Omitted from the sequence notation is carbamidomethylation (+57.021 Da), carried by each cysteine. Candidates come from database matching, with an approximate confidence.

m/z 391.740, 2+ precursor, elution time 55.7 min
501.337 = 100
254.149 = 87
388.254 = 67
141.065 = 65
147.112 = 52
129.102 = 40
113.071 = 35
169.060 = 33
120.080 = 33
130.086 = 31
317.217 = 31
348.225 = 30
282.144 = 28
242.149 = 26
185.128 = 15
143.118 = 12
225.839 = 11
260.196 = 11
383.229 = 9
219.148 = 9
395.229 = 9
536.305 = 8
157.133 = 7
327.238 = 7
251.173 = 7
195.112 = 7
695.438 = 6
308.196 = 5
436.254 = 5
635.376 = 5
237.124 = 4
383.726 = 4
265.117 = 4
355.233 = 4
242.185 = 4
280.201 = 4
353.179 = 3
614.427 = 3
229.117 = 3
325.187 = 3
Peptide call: D(-h2o)ALLAGLK - 90%
Mods: dehydration on D1 | Theoretical neutral mass: 781.4698 Da | Matched intensity: 76% | Cleavages seen: 6 of 7 | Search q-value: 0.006 | Source protein: AT-rich interactive domain-containing protein 2 (ARID2, Q68CP9) | Protein's organism: Homo sapiens | Residues whose order the peaks leave open: D1-A2
Ions assigned:
129.102  y1-H2O
130.086  y1-NH3
141.065  a2
147.112  y1
157.133  int AL-CO
169.060  b2
185.128  int AL
242.149  int LAG
242.185  y2-H2O
251.173  y5 2+
254.149  a3
260.196  y2
282.144  b3
317.217  y3
355.233  int LLAG
383.229  p-NH3 2+
388.254  y4
395.229  b4
501.337  y5
614.427  y6

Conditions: Sample organism: Homo sapiens. Sample details: strain: Expi293F; material: purified recombinant PBAF complex bound to acetylated nucleosome; treatment: DSS cross-linking with ADP-BeF3. Digestion enzyme: trypsin. Spectra from Q Exactive, fragmentation method HCD.